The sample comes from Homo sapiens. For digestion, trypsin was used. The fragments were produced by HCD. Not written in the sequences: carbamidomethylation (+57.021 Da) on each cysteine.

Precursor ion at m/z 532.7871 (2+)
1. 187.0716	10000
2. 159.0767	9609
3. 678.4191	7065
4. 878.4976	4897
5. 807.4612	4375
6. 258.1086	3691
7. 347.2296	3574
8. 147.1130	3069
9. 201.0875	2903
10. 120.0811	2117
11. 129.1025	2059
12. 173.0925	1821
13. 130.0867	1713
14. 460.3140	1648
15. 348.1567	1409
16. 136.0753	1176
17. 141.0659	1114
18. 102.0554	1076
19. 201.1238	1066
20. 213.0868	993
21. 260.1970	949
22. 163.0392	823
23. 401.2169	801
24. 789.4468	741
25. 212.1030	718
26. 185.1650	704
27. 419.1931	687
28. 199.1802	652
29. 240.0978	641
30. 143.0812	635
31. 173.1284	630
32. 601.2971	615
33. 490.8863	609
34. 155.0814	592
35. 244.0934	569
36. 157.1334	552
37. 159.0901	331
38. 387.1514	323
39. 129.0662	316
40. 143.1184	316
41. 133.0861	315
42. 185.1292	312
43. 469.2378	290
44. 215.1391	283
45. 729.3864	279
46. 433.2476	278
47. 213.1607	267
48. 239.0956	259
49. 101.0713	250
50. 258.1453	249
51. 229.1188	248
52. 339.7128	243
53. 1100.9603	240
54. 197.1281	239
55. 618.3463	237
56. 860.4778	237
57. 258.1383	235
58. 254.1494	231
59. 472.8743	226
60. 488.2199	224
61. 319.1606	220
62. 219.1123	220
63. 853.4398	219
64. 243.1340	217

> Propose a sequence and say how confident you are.
DAAEFAISIK 99%

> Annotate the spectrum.
187.0716 (b2) | 159.0767 (a2) | 678.4191 (y6) | 878.4976 (y8) | 807.4612 (y7) | 258.1086 (b3) | 347.2296 (y3) | 147.1130 (y1) | 201.0875 (int AE) | 120.0811 (immonium F) | 129.1025 (y1-H2O) | 173.0925 (int AE-CO) | 130.0867 (y1-NH3) | 460.3140 (y4) | 348.1567 (int AEF) | 102.0554 (immonium E) | 201.1238 (int IS) | 260.1970 (y2) | 789.4468 (y7-H2O) | 419.1931 (int AAEF) | 240.0978 (b3-H2O) | 143.0812 (int AA) | 173.1284 (int IS-CO) | 157.1334 (int AI-CO) | 387.1514 (b4) | 185.1292 (int AI) | 339.7128 (y6++) | 219.1123 (int FA)

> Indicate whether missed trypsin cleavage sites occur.
No.

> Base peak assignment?
m/z 187.0716 is due to b2, that is, the first 2 residues (DA), charge 1+.